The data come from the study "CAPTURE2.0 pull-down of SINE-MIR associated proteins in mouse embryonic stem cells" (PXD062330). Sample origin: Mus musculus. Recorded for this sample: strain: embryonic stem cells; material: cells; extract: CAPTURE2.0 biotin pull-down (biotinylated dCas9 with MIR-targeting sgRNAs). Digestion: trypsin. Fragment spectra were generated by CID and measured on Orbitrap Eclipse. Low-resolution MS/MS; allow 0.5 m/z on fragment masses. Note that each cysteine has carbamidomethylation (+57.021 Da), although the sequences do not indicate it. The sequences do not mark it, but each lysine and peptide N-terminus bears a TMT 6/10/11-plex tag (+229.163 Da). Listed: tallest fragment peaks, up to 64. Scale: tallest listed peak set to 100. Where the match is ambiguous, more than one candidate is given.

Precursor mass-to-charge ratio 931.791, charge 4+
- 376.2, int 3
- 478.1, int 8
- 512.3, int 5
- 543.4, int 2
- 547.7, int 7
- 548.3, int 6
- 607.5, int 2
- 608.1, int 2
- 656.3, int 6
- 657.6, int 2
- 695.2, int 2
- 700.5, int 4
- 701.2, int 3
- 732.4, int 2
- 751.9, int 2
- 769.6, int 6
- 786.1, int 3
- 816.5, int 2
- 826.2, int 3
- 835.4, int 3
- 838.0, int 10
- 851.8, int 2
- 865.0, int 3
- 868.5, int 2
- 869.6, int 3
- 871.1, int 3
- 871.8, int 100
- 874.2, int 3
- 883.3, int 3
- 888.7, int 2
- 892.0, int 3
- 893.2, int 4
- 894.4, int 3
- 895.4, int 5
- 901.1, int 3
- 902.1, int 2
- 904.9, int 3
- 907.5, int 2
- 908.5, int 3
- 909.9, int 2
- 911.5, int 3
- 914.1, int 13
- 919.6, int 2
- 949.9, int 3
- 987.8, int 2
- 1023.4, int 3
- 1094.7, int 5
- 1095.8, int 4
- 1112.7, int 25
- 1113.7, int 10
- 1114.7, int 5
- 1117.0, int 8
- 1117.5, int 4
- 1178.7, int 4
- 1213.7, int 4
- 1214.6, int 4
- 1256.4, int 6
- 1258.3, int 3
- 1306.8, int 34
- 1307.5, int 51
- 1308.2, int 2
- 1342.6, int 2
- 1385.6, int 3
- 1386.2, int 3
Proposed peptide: ISIIINASAPPYTVQNELKPEQIEQLK (secure, 99%)
Modified residues: only the fixed ones
Chemical formula: C161[13C]12H286N37[15N]3O49
Calculated monoisotopic mass: 3723.1431 Da
Cleavages seen: 7 of 26
Taxon: Mus musculus
Residues whose order the peaks leave open: I1-I3, N6-A7, S8-A9, P11-K19, P20-L26
Fragment ions: y1 (376.2), y8 (1213.7), y17²⁺ (1258.3), y18³⁺ (871.8), b3 (543.4), b5 (769.6), b7²⁺ (478.1), b9 (1112.7), b19²⁺ (1256.4), b9-H2O (1094.7), b11 or y18²⁺ (1306.8), b9-H2O+i (1095.8), b9+i (1113.7)